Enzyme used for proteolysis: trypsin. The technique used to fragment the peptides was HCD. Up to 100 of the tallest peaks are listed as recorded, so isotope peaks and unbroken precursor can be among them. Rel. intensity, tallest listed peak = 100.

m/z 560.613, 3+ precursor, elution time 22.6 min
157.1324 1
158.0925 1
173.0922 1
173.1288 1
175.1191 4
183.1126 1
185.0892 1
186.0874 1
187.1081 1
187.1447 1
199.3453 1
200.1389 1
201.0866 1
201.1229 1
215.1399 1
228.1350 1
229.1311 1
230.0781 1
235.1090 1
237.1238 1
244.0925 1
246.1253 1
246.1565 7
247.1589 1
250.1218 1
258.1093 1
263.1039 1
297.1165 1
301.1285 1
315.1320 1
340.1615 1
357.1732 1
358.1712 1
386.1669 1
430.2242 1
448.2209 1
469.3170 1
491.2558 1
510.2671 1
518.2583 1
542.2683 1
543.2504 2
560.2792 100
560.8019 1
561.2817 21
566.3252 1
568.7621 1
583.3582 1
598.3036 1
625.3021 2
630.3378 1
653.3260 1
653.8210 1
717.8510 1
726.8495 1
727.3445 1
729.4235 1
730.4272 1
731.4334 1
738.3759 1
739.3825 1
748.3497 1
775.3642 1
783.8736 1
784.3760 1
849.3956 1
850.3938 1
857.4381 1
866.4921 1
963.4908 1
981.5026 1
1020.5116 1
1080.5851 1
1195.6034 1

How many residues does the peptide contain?
Residue count: 14.

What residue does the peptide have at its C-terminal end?
R, arginine.

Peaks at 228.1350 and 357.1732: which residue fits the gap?
The peaks are 129.0382 apart, matching glutamate (E) with residue mass 129.0426.

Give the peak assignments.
{"175.1191": "y1 +R", "510.2671": "y4 +TAY", "625.3021": "y5 +D", "738.3759": "y6 +I", "981.5026": "y8 +DK", "491.2558": "y8(2+)", "1080.5851": "y9 +V", "1195.6034": "y10 +D", "598.3036": "y10(2+)", "726.8495": "y12(2+) +EQ", "783.8736": "y13(2+) +N", "228.1350": "b2 +IN", "357.1732": "b3 +E", "158.0925": "y1-17", "963.4908": "y8-18", "653.3260": "y11-18(2+)", "653.8210": "y11-17(2+)", "717.8510": "y12-18(2+)", "775.3642": "y13-17(2+)", "200.1389": "a2", "727.3445": "y12(2+) isotope", "739.3825": "y6 isotope", "784.3760": "y13(2+) isotope"}

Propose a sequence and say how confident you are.
INEQDVDKIDTAYR [almost certain, 98%]

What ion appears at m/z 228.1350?
Identity of m/z 228.1350: b2 - the first 2 residues (IN), charge 1+.

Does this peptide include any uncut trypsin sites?
1, after K8.